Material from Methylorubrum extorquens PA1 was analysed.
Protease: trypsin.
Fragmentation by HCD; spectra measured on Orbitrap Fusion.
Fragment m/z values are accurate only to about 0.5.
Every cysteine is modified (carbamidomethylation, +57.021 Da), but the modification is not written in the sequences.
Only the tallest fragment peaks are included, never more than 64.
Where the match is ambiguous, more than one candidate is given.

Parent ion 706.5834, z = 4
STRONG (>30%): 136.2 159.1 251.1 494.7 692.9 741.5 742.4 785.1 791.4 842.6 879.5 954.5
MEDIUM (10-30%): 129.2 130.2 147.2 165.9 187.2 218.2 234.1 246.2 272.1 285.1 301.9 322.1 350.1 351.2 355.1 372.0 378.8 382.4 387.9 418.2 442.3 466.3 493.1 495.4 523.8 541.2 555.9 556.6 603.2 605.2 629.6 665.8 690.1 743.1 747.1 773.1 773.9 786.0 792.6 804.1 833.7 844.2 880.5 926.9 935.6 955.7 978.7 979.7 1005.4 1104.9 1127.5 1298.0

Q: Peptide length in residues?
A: Its length is 24 residues.

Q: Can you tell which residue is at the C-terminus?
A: K, that is, lysine.

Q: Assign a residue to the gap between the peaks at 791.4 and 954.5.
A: Spacing 163.1 -> tyrosine (Y), residue mass 163.1.

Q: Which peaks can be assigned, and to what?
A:
m/z 147.2: y1 +K
m/z 246.2: y2 +V
m/z 466.3: y4 +GY
m/z 742.4: y6 +LY
m/z 879.5: y7 +H
m/z 978.7: y8 +V
m/z 692.9: y12(2+)
m/z 741.5: y13(2+) +P
m/z 494.7: y13(3+)
m/z 785.1: y14(2+) +S
m/z 523.8: y14(3+)
m/z 842.6: y15(2+) +D
m/z 935.6: y16(2+) +W
m/z 251.1: b2 +IH
m/z 791.4: b7
m/z 954.5: b8 +Y
m/z 129.2: y1-18
m/z 136.2: imm(Y)
m/z 159.1: imm(W)
m/z 792.6: b7+i
m/z 955.7: b8+i

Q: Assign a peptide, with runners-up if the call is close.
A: IHPEQGEYWDSPSSTMVHLYGYVK
Confidence: 0.99